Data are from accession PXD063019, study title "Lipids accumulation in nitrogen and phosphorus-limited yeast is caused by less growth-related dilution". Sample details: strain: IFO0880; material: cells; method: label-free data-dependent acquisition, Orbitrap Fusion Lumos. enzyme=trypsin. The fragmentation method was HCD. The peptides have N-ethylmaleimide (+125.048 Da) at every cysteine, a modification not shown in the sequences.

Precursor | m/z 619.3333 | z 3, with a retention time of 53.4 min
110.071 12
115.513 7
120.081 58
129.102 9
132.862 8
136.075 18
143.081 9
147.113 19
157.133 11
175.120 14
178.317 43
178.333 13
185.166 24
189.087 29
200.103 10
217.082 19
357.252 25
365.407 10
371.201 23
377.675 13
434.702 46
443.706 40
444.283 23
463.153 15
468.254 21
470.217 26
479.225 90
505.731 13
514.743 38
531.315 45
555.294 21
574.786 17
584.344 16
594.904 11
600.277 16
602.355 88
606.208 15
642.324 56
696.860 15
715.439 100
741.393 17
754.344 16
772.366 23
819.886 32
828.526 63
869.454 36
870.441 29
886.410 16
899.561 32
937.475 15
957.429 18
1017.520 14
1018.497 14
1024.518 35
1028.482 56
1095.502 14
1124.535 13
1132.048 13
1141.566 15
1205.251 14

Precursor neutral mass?
(m/z − 1.00728) × 3 = 1854.978 Da.

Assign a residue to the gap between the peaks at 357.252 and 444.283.
The gap equals 87.031 and corresponds to serine (S), which has a residue mass of 87.032.

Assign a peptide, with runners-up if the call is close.
QREADATNAALLASSPLK
How sure: 99%

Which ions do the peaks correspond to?
715.439  y7
479.225  b9(2+)
602.355  y6
828.526  y8
1028.482  b10
434.702  b8-H2O(2+)
531.315  y5
443.706  b8(2+)
514.743  b10(2+)
899.561  y9
470.217  b9-H2O(2+)
357.252  y3
772.366  b7
444.283  y4
147.113  y1
584.344  y6-H2O
754.344  b7-H2O
886.410  b8
600.277  b5
1141.566  b11
377.675  b7-H2O(2+)
1124.535  b11-NH3
143.081  int. AA
129.102  y1-H2O